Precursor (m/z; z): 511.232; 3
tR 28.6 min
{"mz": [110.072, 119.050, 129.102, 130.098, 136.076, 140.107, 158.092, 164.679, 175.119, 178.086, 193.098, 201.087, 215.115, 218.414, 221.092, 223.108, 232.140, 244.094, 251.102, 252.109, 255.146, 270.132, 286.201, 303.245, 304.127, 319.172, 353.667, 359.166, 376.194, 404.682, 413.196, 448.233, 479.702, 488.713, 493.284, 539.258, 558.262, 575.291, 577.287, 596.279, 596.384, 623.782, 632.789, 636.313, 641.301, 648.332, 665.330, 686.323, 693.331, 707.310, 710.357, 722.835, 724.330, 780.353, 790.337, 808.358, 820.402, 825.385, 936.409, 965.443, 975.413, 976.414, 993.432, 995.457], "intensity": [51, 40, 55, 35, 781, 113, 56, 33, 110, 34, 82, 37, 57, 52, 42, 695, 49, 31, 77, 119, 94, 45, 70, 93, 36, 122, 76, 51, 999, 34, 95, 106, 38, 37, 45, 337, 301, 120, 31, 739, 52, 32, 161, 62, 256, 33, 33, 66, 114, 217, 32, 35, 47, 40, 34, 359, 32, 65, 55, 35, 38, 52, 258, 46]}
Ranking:
* SYSR[+28.0313]GGGDQGYGSGR - 85%
* something else - 15%
Mods: dimethylation on R4
Chemical formula: C62H94N22O24
Theoretical neutral mass: 1530.6811 Da
Matched intensity: 74%
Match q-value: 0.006
From protein: RNA-binding protein 3 (RBM3, P98179)
Precursor neutral mass: 1530.674 Da
What each peak is:
175.119	y1
232.140	y2
319.172	y3
376.194	y4
539.258	y5
270.132	y5^2
596.279	y6
724.330	y7
641.301	y13^2
722.835	y14^2
251.102	b2
636.313	b6
693.331	b7
808.358	b8
404.682	b8^2
936.409	b9
993.432	b10
158.092	y1-NH3
215.115	y2-NH3
359.166	y4-NH3
707.310	y7-NH3
353.667	y7-H2O^2
632.789	y13-NH3^2
976.414	b10-NH3
488.713	b10-NH3^2
223.108	a2
965.443	a10
193.098	internal GY-CO
221.092	internal GY
244.094	internal DQ
136.076	immonium Y

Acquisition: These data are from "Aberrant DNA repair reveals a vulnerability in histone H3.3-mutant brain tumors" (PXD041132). The biological source of the sample is Homo sapiens. enzyme=trypsin. The mass spectrometer used was Q Exactive HF, with HCD as the fragmentation method.